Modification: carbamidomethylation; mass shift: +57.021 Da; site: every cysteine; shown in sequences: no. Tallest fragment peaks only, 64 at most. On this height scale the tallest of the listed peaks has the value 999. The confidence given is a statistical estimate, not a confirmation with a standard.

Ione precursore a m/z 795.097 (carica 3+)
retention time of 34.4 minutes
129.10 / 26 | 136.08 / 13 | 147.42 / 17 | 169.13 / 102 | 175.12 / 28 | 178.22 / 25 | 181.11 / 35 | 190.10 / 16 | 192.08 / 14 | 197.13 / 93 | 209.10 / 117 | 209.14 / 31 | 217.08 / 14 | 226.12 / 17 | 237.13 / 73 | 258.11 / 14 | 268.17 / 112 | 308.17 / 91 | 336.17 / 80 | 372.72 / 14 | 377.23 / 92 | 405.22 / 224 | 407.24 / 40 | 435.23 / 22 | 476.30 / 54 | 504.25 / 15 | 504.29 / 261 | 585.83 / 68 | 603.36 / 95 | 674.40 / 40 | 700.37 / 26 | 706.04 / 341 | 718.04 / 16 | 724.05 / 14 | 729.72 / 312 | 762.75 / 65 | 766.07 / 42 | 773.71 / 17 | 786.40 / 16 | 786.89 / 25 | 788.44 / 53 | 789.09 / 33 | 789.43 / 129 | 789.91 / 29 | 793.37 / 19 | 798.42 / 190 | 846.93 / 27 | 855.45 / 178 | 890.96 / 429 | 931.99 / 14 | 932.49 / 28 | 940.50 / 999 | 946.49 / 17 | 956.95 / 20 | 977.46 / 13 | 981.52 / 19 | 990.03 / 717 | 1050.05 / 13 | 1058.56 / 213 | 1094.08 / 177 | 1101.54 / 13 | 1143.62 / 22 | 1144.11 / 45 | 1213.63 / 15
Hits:
1. PVAHVVANPQAEGQLQWLNRR	99%
Modifications: none
Theoretical neutral mass: 2382.2669 Da
Intensity explained: 90%
Annotation:
129.10 / 26 <unassigned> | 136.08 / 13 <unassigned> | 147.42 / 17 <unassigned> | 169.13 / 102 <a2> | 175.12 / 28 <y1> | 178.22 / 25 <unassigned> | 181.11 / 35 <internal AH-CO> | 190.10 / 16 <unassigned> | 192.08 / 14 <unassigned> | 197.13 / 93 <b2> | 209.10 / 117 <internal AH> | 209.14 / 31 <internal HV-CO> | 217.08 / 14 <unassigned> | 226.12 / 17 <internal PQ> | 237.13 / 73 <internal HV> | 258.11 / 14 <internal AEG> | 268.17 / 112 <b3> | 308.17 / 91 <internal VAH> | 336.17 / 80 <unassigned> | 372.72 / 14 <y5++> | 377.23 / 92 <a4> | 405.22 / 224 <b4> | 407.24 / 40 <internal VAHV> | 435.23 / 22 <unassigned> | 476.30 / 54 <a5> | 504.25 / 15 <unassigned> | 504.29 / 261 <b5> | 585.83 / 68 <y9++> | 603.36 / 95 <b6> | 674.40 / 40 <b7> | 700.37 / 26 <unassigned> | 706.04 / 341 <y18+++> | 718.04 / 16 <unassigned> | 724.05 / 14 <unassigned> | 729.72 / 312 <y19+++> | 762.75 / 65 <y20+++> | 766.07 / 42 <unassigned> | 773.71 / 17 <unassigned> | 786.40 / 16 <unassigned> | 786.89 / 25 <unassigned> | 788.44 / 53 <b8> | 789.09 / 33 <prec-H2O+++> | 789.43 / 129 <unassigned> | 789.91 / 29 <y13-NH3++> | 793.37 / 19 <unassigned> | 798.42 / 190 <y13++> | 846.93 / 27 <y14-NH3++> | 855.45 / 178 <y14++> | 890.96 / 429 <y15++> | 931.99 / 14 <y16-NH3++> | 932.49 / 28 <y16-NH3++ iso1> | 940.50 / 999 <y16++> | 946.49 / 17 <unassigned> | 956.95 / 20 <unassigned> | 977.46 / 13 <unassigned> | 981.52 / 19 <y17-NH3++> | 990.03 / 717 <y17++> | 1050.05 / 13 <y18-NH3++> | 1058.56 / 213 <y18++> | 1094.08 / 177 <y19++> | 1101.54 / 13 <unassigned> | 1143.62 / 22 <y20++> | 1144.11 / 45 <y20++ iso1> | 1213.63 / 15 <b12>

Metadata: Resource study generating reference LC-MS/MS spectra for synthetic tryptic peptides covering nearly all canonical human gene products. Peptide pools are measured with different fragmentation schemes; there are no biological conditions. Sample conditions: run type: standard. Fragmentation was done with HCD. Origin: chemical peptide synthesis.